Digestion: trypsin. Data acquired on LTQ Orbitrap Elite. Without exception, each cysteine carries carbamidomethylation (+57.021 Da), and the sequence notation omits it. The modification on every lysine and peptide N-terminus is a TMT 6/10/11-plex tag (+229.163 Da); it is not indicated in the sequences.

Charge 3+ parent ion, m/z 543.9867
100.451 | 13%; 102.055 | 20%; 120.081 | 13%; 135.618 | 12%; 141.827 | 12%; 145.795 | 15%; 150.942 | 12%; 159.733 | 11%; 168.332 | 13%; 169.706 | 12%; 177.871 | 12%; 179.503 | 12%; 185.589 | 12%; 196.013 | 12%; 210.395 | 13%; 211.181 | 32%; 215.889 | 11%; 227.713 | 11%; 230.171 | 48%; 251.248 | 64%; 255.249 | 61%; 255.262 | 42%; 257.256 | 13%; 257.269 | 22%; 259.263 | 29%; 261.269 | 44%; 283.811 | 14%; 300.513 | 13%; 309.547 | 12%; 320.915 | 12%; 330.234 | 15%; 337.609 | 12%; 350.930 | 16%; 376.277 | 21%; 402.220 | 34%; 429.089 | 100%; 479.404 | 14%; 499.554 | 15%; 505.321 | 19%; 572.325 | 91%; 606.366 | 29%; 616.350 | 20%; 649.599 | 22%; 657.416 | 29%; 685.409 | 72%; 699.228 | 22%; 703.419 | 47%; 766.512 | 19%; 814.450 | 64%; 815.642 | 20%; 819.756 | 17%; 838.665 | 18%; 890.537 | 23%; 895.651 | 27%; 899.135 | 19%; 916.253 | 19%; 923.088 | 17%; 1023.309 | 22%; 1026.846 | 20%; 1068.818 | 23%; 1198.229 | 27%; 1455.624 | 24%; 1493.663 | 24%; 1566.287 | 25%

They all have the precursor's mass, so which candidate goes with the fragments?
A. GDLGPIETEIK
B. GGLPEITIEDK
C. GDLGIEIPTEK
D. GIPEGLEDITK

Choice C (GDLGIEIPTEK). Matching b and y ions: 3 for A, 1 for B, 8 for C and 1 for D.

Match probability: 99%
Annotation: 572.325: b4, 685.409: b5, 814.450: b6, 230.171: intact tag, 703.419: y4, 402.220: b2, 606.366: y3, 657.416: a5, 376.277: y1, 102.055: immonium E, 505.321: y2